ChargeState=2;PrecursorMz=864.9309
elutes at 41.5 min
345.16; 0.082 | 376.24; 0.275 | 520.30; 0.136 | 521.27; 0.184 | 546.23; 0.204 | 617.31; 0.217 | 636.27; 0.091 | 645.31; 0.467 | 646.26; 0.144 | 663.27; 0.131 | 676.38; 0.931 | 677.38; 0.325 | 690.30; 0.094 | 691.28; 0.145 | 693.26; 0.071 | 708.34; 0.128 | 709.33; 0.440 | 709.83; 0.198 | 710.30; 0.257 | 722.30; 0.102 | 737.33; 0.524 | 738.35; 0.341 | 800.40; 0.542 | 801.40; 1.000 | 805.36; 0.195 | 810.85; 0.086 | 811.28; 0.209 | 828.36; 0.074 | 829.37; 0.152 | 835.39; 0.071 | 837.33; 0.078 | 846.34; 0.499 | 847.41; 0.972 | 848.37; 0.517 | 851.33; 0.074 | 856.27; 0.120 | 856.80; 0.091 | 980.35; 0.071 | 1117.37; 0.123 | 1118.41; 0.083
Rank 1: [TMT6plex]-NHMHEEMSQK[TMT6plex] - 0.90
Mods: a TMT 6/10/11-plex tag on the N-terminus and a TMT 6/10/11-plex tag on K10 | Precursor error: -1.0 ppm | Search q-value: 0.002 | Organism: Homo sapiens | Observed mass: 1727.847 Da
Labelled peaks:
345.16; 0.082 [?] | 376.24; 0.275 [y1] | 520.30; 0.136 [?] | 521.27; 0.184 [?] | 546.23; 0.204 [?] | 617.31; 0.217 [?] | 636.27; 0.091 [?] | 645.31; 0.467 [?] | 646.26; 0.144 [?] | 663.27; 0.131 [?] | 676.38; 0.931 [?] | 677.38; 0.325 [?] | 690.30; 0.094 [?] | 691.28; 0.145 [?] | 693.26; 0.071 [y9++] | 708.34; 0.128 [?] | 709.33; 0.440 [?] | 709.83; 0.198 [?] | 710.30; 0.257 [?] | 722.30; 0.102 [y4] | 737.33; 0.524 [?] | 738.35; 0.341 [?] | 800.40; 0.542 [?] | 801.40; 1.000 [?] | 805.36; 0.195 [?] | 810.85; 0.086 [?] | 811.28; 0.209 [?] | 828.36; 0.074 [?] | 829.37; 0.152 [?] | 835.39; 0.071 [?] | 837.33; 0.078 [?] | 846.34; 0.499 [?] | 847.41; 0.972 [?] | 848.37; 0.517 [?] | 851.33; 0.074 [y5] | 856.27; 0.120 [parent-H2O++] | 856.80; 0.091 [?] | 980.35; 0.071 [y6] | 1117.37; 0.123 [y7] | 1118.41; 0.083 [y7 isotope]

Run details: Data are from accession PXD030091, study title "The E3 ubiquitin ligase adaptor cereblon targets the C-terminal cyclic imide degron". The study covers Homo sapiens and Bos taurus. The sample: strain: MM.1S; material: cells. The protease used was trypsin. These are CID spectra acquired on Orbitrap Fusion Lumos. Expect fragment mass errors of up to 0.5 m/z.